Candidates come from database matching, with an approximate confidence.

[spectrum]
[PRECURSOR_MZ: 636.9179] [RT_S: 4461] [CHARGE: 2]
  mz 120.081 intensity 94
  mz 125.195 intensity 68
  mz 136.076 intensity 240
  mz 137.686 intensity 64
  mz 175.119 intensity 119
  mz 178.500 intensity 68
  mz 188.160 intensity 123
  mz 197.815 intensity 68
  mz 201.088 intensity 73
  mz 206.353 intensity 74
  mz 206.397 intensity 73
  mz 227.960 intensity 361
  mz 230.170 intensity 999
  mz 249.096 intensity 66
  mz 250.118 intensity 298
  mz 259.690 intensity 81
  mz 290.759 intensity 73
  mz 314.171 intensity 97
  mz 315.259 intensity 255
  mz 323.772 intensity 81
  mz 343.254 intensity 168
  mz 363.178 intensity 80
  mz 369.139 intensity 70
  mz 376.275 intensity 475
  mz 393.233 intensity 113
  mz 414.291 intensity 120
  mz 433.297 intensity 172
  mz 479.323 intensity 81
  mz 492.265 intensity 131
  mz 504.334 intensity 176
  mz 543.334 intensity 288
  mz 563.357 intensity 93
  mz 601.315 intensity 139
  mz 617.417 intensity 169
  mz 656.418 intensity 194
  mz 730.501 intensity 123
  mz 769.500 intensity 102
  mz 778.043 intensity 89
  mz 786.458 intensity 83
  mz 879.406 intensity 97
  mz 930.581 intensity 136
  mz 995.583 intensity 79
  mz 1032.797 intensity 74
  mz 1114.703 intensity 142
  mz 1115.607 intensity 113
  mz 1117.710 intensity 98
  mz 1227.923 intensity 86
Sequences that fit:
* (tmt)-IAELLQK(tmt) (moderate, 70%)
* (tmt)-IAEIIQK(tmt) (very low, 30%)
The sequence fits with Ile and with Leu.
Interpreted peaks (best match): 230.170: cleaved tag, 376.275: y1, 543.334: b3, 315.259: a1, 656.418: b4, 504.334: y2, 617.417: y3, 343.254: b1, 930.581: y6, 730.501: y4, 414.291: b2, 769.500: b5, 314.171: AEL internal

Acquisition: Source organism: Drosophila melanogaster. Recorded for this sample: material: embryos; time: 18-24 h after egg laying; extract: anti-HA immunoprecipitation; mixed conditions: BRWD3-HA IP and Oregon-R control IP, 3 replicates each. The proteins were cleaved with trypsin. Recorded with HCD fragmentation (instrument: Orbitrap Fusion).